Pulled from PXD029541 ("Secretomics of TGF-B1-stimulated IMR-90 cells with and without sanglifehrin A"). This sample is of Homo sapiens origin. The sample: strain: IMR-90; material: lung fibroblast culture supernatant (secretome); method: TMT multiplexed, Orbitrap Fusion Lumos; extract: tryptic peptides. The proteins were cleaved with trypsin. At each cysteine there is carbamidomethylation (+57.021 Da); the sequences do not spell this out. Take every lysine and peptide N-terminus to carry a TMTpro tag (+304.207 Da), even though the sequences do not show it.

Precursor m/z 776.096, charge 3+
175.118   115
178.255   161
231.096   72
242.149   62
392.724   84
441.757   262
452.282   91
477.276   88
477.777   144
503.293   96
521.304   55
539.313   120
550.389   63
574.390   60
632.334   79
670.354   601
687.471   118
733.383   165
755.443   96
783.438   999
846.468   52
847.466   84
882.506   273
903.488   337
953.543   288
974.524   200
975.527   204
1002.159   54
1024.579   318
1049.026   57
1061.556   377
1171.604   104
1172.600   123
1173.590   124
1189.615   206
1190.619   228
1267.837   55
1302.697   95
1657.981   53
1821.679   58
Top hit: FSMLVAAIQSAGLTETLNR (99%)
Formula: C96[13C]7H173N25[15N]2O31S | Theoretical neutral mass: 2325.2687 Da | Share of listed intensity explained: 79% | Source protein: Transforming growth factor-beta-induced protein ig-h3 (TGFBI, Q15582) | Protein positions: 515-533
Annotated peaks: 175.118 y1, 503.293 y4, 632.334 y5, 733.383 y6, 846.468 y7, 903.488 y8, 974.524 y9, 1061.556 y10, 1189.615 y11, 1302.697 y12, 452.282 b1, 539.313 b2, 670.354 b3, 783.438 b4, 882.506 b5, 953.543 b6, 1024.579 b7, 1171.604 y11-H2O, 521.304 b2-H2O, 755.443 a4, 231.096 TE internal, 242.149 IQ internal, 975.527 y9 iso1, 1172.600 y11-H2O iso1, 1190.619 y11 iso1